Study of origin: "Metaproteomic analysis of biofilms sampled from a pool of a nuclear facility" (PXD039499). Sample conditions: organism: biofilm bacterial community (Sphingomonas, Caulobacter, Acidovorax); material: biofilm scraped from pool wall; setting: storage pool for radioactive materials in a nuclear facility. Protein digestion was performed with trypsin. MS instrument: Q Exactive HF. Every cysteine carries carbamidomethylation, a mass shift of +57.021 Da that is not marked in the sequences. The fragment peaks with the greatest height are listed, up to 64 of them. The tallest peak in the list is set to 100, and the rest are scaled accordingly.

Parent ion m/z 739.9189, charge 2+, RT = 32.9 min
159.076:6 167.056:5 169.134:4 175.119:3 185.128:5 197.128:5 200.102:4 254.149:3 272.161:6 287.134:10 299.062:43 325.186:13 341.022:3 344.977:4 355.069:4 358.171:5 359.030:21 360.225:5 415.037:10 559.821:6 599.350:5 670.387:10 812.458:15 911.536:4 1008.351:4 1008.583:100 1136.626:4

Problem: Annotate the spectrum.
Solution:
1008.583: y10
812.458: y8
325.186: b4-H2O
670.387: y6
287.134: y2-NH3
159.076: internal AS
559.821: y11-H2O++
272.161: b3
599.350: y5
197.128: internal PV
185.128: b2
358.171: internal ASAQ
911.536: y9
169.134: internal PV-CO
200.102: internal AQ
175.119: y1
254.149: b3-H2O

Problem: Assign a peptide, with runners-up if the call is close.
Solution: LASAQPVAAAPVVER
Confidence in the match: almost certain

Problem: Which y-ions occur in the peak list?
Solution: y1, y5, y6, y8, y9 and y10.